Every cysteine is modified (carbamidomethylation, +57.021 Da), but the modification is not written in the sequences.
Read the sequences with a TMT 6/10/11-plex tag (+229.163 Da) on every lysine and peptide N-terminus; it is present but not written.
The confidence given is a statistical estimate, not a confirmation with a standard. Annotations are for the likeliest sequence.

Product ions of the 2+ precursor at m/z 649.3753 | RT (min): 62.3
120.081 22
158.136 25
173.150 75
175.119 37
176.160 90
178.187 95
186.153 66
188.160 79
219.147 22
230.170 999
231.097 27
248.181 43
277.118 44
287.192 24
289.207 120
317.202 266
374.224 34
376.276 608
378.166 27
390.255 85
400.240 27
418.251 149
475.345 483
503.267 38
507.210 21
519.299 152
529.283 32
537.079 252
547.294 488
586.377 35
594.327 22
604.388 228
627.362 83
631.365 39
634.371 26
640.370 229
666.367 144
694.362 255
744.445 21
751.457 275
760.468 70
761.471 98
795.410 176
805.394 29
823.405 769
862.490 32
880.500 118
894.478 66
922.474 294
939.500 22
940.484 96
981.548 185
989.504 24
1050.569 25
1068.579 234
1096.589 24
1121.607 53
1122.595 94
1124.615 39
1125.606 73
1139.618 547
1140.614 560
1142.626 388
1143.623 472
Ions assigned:
mz,ion
376.276,y1 +K
475.345,y2 +V
604.388,y3 +E
751.457,y4 +F
880.500,y5 +E
981.548,y6 +T
317.202,b1 +S
418.251,b2 +T
547.294,b3 +E
694.362,b4 +F
823.405,b5 +E
922.474,b6 +V
586.377,y3-H2O
862.490,y5-H2O
400.240,b2-H2O
529.283,b3-H2O
805.394,b5-H2O
289.207,a1
390.255,a2
519.299,a3
666.367,a4
795.410,a5
894.478,a6
640.370,p-H2O^2+
231.097,internal TE
277.118,internal EF
378.166,internal TEF
507.210,internal TEFE
120.081,imm(F)
230.170,intact tag
Proposed peptides: {"STEFEVK": 0.99}
Mods: only the fixed ones | Precursor mass error: +2.3 ppm | Explained intensity: 62% | Bonds covered: 6 of 6 | Source protein: Complement C3 (C3, P01024) | Termini: one end was not made by the enzyme | Order taken from the database: none

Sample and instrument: The origin of the sample is Homo sapiens. Protein digestion was performed with trypsin. MS/MS on Q Exactive, fragmentation by HCD.